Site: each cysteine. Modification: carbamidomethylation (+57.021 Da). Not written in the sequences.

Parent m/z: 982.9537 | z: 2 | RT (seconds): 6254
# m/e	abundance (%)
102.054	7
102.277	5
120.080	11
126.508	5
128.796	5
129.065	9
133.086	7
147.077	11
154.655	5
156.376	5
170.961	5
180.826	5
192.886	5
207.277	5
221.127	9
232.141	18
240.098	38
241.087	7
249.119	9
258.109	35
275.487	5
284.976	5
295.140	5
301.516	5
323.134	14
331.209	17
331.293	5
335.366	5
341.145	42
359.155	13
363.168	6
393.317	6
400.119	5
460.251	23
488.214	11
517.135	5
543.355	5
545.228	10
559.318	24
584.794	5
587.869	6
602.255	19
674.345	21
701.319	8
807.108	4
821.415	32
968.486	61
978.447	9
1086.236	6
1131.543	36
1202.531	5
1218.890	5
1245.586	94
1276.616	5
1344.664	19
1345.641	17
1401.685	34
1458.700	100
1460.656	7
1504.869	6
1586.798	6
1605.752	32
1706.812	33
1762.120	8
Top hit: EQTFGGVNYFFDVEVGR picked at isotope +1, 90%
Mods: none | Calculated monoisotopic mass: 1962.9112 Da | Residues whose order the peaks leave open: E1-Q2, G16-R17
Annotated peaks: 232.141 -> y2; 331.209 -> y3; 460.251 -> y4; 559.318 -> y5; 674.345 -> y6; 821.415 -> y7; 968.486 -> y8; 1131.543 -> y9; 1245.586 -> y10; 1344.664 -> y11; 1401.685 -> y12; 1458.700 -> y13; 1605.752 -> y14; 1706.812 -> y15; 258.109 -> b2; 359.155 -> b3; 240.098 -> b2-H2O; 241.087 -> b2-NH3; 341.145 -> b3-H2O; 488.214 -> b4-H2O; 545.228 -> b5-H2O; 602.255 -> b6-H2O; 701.319 -> b7-H2O; 102.054 -> a1; 363.168 -> internal TFGG; 120.080 -> imm F

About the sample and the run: The sample analysed here came from Homo sapiens. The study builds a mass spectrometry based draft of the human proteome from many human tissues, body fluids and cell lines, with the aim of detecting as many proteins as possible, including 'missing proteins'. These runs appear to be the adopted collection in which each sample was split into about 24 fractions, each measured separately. Protease: trypsin. Acquired with HCD fragmentation.